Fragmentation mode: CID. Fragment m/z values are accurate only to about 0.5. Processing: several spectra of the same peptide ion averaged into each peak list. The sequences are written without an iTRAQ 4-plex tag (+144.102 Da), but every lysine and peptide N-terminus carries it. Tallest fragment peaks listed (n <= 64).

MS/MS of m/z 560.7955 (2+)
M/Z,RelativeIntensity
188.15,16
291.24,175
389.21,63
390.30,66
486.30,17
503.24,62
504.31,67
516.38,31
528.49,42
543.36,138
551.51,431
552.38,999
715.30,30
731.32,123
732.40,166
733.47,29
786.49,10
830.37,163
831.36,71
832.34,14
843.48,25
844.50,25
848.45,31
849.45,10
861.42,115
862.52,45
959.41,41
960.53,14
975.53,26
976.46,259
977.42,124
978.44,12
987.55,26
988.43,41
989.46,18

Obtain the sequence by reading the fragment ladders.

Precursor (2+) at m/z 560.7955: neutral mass 1119.576 Da.

Starting from water plus a proton (19.018), the y series reads from the C-terminus:
y1 291.24: +272.22 = K(+144.10)
y2 390.30: +99.06 = V
y3 504.31: +114.01 = N
y5 732.40: +228.09 = a gap that may be D + L/I, or E + V, or M + P, or N + N (this step gives no order)
y6 861.42: +129.02 = E
Spacing between the final y ion and MH+: 259.16 = D with the terminal +144.10

Starting from a proton (1.007), the b series reads from the N-terminus:
b2 389.21: +388.20 = a gap that may be D + E, or F + P, or L/I + M, or M(+15.99) + P, after taking off the terminal +144.10 (this step gives no order)
b3 503.24: +114.03 = N
b5 731.32: +228.08 = a gap that may be D + L/I, or E + V, or M + P, or N + N (this step gives no order)
b6 830.37: +99.05 = V
End of the b ladder to MH+ - H2O: 272.20 = K(+144.10)

b 503.24 plus y 504.31 differs from the neutral mass plus two protons by 114.04 = N

So the match is DENNNVK, and its mass works out to 1119.576 Da.

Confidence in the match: 0.99
Interpreted peaks: 291.24 [y1], 389.21 [b2], 390.30 [y2], 503.24 [b3], 504.31 [y3], 551.51 [precursor-H2O++], 715.30 [y5-NH3], 731.32 [b5], 732.40 [y5], 733.47 [y5 isotope], 830.37 [b6], 831.36 [b6 isotope], 843.48 [y6-H2O], 844.50 [y6-NH3], 861.42 [y6], 862.52 [y6 isotope]